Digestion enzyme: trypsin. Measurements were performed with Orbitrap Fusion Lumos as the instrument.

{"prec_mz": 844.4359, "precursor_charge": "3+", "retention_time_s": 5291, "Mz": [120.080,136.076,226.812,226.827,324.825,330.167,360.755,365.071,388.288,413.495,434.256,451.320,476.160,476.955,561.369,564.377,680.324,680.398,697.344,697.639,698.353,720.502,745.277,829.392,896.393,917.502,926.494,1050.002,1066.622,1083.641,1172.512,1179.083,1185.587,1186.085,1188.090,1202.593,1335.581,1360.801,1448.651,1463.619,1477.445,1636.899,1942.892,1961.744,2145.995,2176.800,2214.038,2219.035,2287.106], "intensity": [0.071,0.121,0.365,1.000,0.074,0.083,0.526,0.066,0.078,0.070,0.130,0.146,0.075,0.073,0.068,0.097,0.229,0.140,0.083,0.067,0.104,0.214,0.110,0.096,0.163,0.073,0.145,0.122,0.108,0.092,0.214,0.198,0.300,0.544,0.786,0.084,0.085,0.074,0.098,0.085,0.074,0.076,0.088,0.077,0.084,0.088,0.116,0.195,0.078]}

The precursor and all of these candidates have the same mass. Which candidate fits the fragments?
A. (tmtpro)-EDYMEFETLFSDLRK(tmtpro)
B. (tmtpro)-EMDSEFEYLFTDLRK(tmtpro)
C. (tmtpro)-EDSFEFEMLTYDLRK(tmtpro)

B, peptide (tmtpro)-EMDSEFEYLFTDLRK(tmtpro). Matched b and y fragment ions: 4 for A, 12 for B and 4 for C.

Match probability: 99%
Fragment annotation: 120.080 = Imm-F, 136.076 = Imm-Y, 330.167 = int. TDL, 360.755 = y_3(2+), 434.256 = b_1, 451.320 = y_1, 680.324 = b_3, 680.398 = y_8(2+), 720.502 = y_3, 896.393 = b_5, 926.494 = y_12(2+), 1066.622 = y_6-17, 1083.641 = y_6, 1172.512 = b_7, 1335.581 = b_8, 1448.651 = b_9